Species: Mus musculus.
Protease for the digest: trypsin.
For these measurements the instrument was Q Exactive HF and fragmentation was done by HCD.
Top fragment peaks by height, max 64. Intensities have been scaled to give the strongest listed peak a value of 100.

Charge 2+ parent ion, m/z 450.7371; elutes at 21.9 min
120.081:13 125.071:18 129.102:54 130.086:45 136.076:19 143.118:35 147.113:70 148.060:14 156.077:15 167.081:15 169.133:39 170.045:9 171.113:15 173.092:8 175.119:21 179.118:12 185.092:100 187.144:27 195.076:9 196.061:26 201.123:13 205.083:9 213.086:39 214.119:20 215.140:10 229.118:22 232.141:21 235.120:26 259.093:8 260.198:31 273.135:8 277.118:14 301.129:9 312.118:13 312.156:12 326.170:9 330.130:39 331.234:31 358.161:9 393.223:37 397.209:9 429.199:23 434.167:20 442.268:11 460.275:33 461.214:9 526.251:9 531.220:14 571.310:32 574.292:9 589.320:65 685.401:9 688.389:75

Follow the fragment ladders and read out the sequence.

Converting the precursor at m/z 450.7371 (2+) to neutral mass gives 899.460 Da.

y series, read from the C-terminus, starting from water plus a proton (19.018):
y1 147.113: +128.095 = K
y2 260.198: +113.085 = L/I
y3 331.234: +71.036 = A
y4 460.275: +129.041 = E
y5 589.320: +129.045 = E
y6 688.389: +99.069 = V
From the final y ion to the full peptide (MH+): 212.08 = possibly D + P (order not shown)

Series: b; read from: N-terminus; start: a proton (1.007):
b2 213.086: +212.079 = possibly D + P (order not shown)
b3 312.156: +99.070 = V

Combined: <gap 212.079>VEEALK. These steps give only the mass of each gap. Each L may be isoleucine.

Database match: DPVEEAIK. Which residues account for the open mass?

The gap of 212.079 is DP, calculated 212.080.
The whole peptide comes to 899.460 Da, against 899.460 measured.

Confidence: almost certain
Matched peaks: 129.102 y1-H2O, 130.086 y1-NH3, 147.113 y1, 185.092 a2, 195.076 b2-H2O, 201.123 int VE-CO, 213.086 b2, 229.118 int VE, 259.093 int EE, 260.198 y2, 312.118 int EEA-H2O, 312.156 b3, 326.170 int PVE, 330.130 int EEA, 331.234 y3, 358.161 int VEE, 393.223 y7²⁺, 429.199 int VEEA, 442.268 y4-H2O, 460.275 y4, 526.251 int PVEEA, 571.310 y5-H2O, 589.320 y5, 688.389 y6